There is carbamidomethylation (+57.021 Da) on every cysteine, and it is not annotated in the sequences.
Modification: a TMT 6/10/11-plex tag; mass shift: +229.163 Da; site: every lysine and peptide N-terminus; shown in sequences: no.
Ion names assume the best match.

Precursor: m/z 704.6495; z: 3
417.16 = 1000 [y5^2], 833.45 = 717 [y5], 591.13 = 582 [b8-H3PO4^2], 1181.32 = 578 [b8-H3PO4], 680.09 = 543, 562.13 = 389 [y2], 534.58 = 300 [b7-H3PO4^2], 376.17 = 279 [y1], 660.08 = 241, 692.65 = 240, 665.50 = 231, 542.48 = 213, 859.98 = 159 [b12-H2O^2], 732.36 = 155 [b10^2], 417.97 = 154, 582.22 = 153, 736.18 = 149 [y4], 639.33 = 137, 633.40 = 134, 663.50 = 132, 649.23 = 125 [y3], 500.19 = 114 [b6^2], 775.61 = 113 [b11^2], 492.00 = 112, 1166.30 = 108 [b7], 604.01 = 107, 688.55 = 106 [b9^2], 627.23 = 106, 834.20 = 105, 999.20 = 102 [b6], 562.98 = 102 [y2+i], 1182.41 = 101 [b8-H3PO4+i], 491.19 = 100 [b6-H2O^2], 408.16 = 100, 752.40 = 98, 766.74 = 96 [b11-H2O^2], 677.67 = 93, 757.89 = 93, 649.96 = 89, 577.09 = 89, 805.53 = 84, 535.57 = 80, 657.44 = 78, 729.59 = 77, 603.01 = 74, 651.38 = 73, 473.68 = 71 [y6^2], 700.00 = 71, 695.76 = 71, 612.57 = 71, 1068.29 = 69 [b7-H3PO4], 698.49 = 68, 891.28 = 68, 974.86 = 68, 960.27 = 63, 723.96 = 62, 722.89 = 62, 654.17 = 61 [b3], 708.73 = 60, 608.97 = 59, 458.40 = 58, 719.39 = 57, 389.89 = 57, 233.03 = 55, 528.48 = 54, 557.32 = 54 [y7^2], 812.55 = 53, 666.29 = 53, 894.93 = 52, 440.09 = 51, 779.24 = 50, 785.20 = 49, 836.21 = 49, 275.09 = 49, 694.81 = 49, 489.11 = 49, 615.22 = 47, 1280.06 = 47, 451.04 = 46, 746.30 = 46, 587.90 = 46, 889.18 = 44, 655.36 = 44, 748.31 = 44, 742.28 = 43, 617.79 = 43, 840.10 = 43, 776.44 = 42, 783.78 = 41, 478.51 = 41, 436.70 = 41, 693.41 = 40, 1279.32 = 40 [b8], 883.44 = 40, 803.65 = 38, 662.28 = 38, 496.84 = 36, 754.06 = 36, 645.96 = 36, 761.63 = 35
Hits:
* CPS[Phospho]PTM[Oxidation]S[Phospho]LPSSWK | high
Mods: phosphorylation on S3, oxidation on M6 and phosphorylation on S7 | Theoretical neutral mass: 2110.9276 Da | Precursor mass error: -0.4 ppm | Protein's organism: Homo sapiens | Observed mass: 2110.927 Da | Order not fixed by the main ion series: C1-S3, P4-M6

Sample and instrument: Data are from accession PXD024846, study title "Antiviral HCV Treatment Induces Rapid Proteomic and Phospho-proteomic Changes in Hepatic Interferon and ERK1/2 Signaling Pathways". Sample species: Homo sapiens. Sample details: material: liver biopsy; clinical group: chronic hepatitis C virus infection; treatment: before and after direct-acting antiviral therapy mixed in TMT plex. Measurements were performed with Orbitrap Fusion as the instrument. Low-resolution MS/MS; allow 0.5 m/z on fragment masses.